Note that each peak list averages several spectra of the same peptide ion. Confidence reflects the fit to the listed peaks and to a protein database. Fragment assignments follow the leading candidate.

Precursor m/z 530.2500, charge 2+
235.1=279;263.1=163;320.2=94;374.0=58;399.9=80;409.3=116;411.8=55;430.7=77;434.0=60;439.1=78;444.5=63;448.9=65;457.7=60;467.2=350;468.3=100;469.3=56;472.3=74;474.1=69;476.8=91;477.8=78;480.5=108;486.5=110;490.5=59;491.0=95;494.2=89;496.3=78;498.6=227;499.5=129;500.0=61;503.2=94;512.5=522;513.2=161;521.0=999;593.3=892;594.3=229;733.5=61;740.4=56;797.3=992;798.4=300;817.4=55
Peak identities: y3 (409.3) | y4 (496.3) | y5 (593.3) | y6 (740.4) | y7 (797.3) | y8^2 (448.9) | b2 (263.1) | b3 (320.2) | b4 (467.2) | a2 (235.1) | parent-H2O^2 (521.0) | b4 M+1 (468.3) | y5 M+1 (594.3) | y7 M+1 (798.4)
Likeliest peptide: YVGM[Oxidation]PSYAR
Estimated confidence: very high
Lower-ranked matches: n/a
Modified residues: oxidation on M4
Explained intensity: 64%
Source protein: Alkyltransferase-like protein 1 (atl1, Q9UTN9)
Position in protein: 31-39
Taxon: Schizosaccharomyces pombe
Order taken from the database: Y7-R9

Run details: The sample was obtained from Schizosaccharomyces pombe. Precursors were fragmented using CID. The fragment scans are low resolution (about ±0.5 m/z).